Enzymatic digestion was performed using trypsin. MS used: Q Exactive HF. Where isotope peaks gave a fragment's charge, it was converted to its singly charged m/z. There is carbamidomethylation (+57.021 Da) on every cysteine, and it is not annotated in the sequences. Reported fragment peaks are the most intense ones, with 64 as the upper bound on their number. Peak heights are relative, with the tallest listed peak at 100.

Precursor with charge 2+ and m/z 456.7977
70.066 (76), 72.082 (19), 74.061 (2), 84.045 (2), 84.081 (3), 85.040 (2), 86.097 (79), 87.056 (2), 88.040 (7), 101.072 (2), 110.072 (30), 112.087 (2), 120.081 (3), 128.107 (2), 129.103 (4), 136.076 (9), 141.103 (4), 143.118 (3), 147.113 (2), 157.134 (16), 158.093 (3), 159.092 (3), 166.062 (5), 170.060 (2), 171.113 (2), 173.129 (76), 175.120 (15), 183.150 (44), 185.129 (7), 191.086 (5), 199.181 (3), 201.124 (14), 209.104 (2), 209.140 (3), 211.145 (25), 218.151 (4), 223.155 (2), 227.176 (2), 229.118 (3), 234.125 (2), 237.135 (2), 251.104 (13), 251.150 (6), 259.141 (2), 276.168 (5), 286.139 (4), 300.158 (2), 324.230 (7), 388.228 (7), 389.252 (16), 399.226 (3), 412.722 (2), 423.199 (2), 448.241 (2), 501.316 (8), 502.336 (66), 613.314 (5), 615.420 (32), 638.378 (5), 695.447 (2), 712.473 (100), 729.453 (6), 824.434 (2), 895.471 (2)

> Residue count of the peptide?
Residues: 8.

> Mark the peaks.
| m/z | ion |
|---|---|
| 175.120 | y1 +R |
| 276.168 | y2 +T |
| 389.252 | y3 +L |
| 502.336 | y4 +L |
| 615.420 | y5 +L |
| 712.473 | y6 +P |
| 201.124 | b2 +SI |
| 158.093 | y1-NH3 |
| 259.141 | y2-NH3 |
| 695.447 | y6-NH3 |
| 173.129 | a2 |
| 183.150 | internal-IP-CO |
| 199.181 | internal-LL-CO |
| 211.145 | internal-IP |
| 227.176 | internal-LL |
| 324.230 | internal-IPL |
| 70.066 | immonium P |
| 74.061 | immonium T |
| 86.097 | immonium L/I |
| 112.087 | immonium R-NH3 |

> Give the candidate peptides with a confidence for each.
* SIPLLLTR 0.99

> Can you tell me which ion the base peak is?
Peak m/z 712.473 -> y6: the last 6 residues (PLLLTR), charge 1+.